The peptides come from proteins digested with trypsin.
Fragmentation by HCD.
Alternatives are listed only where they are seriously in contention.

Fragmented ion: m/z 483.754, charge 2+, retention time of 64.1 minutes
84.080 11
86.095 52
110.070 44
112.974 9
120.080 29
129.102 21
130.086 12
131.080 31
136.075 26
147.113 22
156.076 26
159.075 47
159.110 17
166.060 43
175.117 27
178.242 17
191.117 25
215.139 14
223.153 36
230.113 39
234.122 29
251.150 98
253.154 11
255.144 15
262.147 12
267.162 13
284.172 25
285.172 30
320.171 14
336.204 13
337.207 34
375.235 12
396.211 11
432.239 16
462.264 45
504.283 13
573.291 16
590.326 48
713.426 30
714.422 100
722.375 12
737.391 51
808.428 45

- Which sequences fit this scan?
  SAAFQSLSR, 99%

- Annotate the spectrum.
  86.095 (immonium L/I), 120.080 (immonium F), 131.080 (a2+), 159.075 (b2+), 175.117 (y1+), 230.113 (b3+), 262.147 (y2+), 375.235 (y3+), 462.264 (y4+), 573.291 (y5-NH3+), 590.326 (y5+), 737.391 (y6+), 808.428 (y7+)